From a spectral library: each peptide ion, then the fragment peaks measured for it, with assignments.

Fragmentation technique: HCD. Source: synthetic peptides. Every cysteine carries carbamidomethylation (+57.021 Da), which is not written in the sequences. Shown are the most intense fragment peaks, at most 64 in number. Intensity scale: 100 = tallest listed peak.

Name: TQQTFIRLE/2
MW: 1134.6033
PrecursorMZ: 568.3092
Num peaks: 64
119.08 44
120.08 3 Imm-F
129.07 1
148.06 3 y1
169.06 2
178.05 2
184.11 1
185.09 2
186.09 3
195.08 26
202.12 8 a2
212.10 12 b2-18
213.09 6 b2-17
230.11 76 b2
239.11 1
240.10 3
247.14 3
249.12 2 TF internal
253.17 2
257.12 3 QQ internal
261.14 5 y2
280.09 2
323.14 3
340.16 3 b3-18
341.15 6 b3-17
358.17 8 b3
377.18 1 QTF internal
400.22 3 y3-17
417.25 29 y3
435.75 3
436.24 2
438.24 2 b7(2+)
441.21 3 b4-18
442.20 2
444.75 13 y7-18(2+)
459.22 3 b4
499.78 2
500.27 5
508.78 14 y8-18(2+)
518.31 2 TFIR internal
520.27 3
520.76 7
529.27 4
530.33 25 y4
533.28 2
541.78 2
550.79 2
551.29 1
559.31 3 p-18(2+)
588.28 1 b5-18
629.34 2
631.39 1
646.37 4
677.40 32 y5
759.45 2
760.44 3 y6-18
778.45 60 y6
871.47 2
875.48 2 b7
888.50 14 y7-18
889.48 19 y7-17
906.51 100 y7
1000.52 3
1017.54 8 y8-17
Posterior probability: 0.99

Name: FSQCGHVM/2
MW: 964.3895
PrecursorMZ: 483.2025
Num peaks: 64
101.07 2 Imm-Q
120.08 100 Imm-F
150.06 8 y1
162.09 6
189.10 2
195.09 3 GH internal
207.11 44 a2
216.10 5 SQ internal
217.10 3 b2-18
235.11 28 b2
237.14 2 HV internal
249.13 8 y2
272.07 2
294.16 4 GHV internal
345.15 8 b3-18
350.14 2 b6-18(2+)
355.12 7 CGH internal
357.15 16
357.64 9 y6-17(2+)
359.14 9 b6(2+)
363.17 2 b3
366.15 16 y6(2+)
377.64 2
380.19 2
383.15 2
386.18 7 y3
392.15 2
394.68 5
399.67 2 b7-18(2+)
401.15 5 y7-17(2+)
408.68 5 b7(2+)
409.67 12 y7(2+)
426.19 2
438.15 2
443.21 16 y4
454.19 9 CGHV internal
465.16 3
465.68 4
466.15 6
474.20 10 p-18(2+)
537.23 2
554.26 2
564.24 2
565.22 9
570.21 6
582.24 7
585.23 2
603.24 42 y5
641.28 2
651.27 2
669.28 11
689.28 3 a6
699.26 2 b6-18
713.29 14
714.27 32 y6-17
717.28 12 b6
731.30 30 y6
765.28 2
783.29 2
800.32 8 y7-18
801.31 5
816.35 3 b7
818.33 59 y7
828.31 4
Posterior probability: 0.99